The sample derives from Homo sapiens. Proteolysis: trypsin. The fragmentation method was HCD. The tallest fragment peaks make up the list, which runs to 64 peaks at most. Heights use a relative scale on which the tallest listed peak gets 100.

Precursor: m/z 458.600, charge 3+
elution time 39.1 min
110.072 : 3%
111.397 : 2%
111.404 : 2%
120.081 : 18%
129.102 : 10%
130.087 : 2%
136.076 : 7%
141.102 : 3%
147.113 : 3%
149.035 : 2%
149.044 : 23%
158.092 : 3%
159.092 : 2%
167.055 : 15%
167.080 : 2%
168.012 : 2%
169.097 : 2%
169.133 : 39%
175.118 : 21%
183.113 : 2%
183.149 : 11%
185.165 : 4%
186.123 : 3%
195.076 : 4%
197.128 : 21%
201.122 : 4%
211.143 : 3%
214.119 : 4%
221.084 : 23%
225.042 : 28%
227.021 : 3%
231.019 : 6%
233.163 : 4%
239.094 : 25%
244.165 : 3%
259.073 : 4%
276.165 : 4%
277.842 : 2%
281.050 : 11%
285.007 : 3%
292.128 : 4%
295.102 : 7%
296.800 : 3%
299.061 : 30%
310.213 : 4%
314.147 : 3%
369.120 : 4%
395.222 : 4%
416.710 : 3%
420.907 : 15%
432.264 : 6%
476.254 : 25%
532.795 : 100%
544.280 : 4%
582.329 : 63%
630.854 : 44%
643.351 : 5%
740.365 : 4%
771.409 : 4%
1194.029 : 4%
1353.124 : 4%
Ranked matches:
#1 LPVLYQVERTR, 0.99
Chemical formula: C62H104N18O17; Bonds covered: 7 of 10; Observed mass: 1372.778 Da; Stretches of unproven order: Y5-E8
Assignments:
175.118  y1
276.165  y2
432.264  y3
476.254  y7^2
532.795  y8^2
582.329  y9^2
630.854  y10^2
420.907  y10^3
211.143  b2
310.213  b3
158.092  y1-NH3
544.280  y4-NH3
643.351  y5-NH3
771.409  y6-NH3
183.149  a2
169.133  int. PV-CO
197.128  int. PV
292.128  int. YQ
136.076  Y immonium